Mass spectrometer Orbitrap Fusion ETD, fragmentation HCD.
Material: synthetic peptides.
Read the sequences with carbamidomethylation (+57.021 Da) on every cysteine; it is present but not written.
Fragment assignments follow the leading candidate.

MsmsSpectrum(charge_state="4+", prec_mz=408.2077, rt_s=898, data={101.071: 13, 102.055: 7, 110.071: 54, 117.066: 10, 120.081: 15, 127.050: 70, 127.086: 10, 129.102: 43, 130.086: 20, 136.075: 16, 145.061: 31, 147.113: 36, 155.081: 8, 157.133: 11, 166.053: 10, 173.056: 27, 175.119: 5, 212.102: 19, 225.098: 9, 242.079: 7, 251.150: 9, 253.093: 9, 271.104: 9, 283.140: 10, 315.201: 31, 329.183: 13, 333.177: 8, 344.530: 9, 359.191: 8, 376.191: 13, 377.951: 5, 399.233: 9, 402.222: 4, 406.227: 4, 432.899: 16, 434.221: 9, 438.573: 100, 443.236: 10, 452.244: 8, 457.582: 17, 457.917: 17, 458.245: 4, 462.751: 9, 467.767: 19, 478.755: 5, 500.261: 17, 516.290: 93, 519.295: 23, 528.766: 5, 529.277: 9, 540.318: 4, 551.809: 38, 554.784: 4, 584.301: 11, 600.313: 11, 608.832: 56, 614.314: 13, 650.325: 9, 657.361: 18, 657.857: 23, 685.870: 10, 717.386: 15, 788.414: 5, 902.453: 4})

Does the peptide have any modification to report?
Negative.

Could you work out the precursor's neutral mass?
By the relation M = (m/z − 1.00728) × 4, M is 1628.802 Da.

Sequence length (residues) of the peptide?
16 residues.

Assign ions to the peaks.
y1 +K = 147.113; y3 +PA = 315.201; y5 +PQ = 540.318; y7++ +RT = 399.233; y8++ +H = 467.767; y9++ +P = 516.290; y9+++ = 344.530; y10++ +A = 551.809; y11++ +N = 608.832; y11+++ = 406.227; y12++ +P = 657.361; y12+++ = 438.573; y13++ +G = 685.870; y13+++ = 457.582; b2 +GD = 173.056; y1-H2O = 129.102; y1-NH3 = 130.086; y11-NH3++ = 600.313; b3-H2O = 242.079; a2 = 145.061; int GP-CO = 127.086; int GP = 155.081; int PN = 212.102; int PNA = 283.140; int PHRTPQ = 717.386; imm. Q = 101.071; imm. H = 110.071; y13+++ 13C = 457.917; y13+++ 13C2 = 458.245; y12++ 13C = 657.857

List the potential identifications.
GDSGPNAPHRTPQPAK
Confidence in the match: 99%

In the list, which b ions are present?
b2.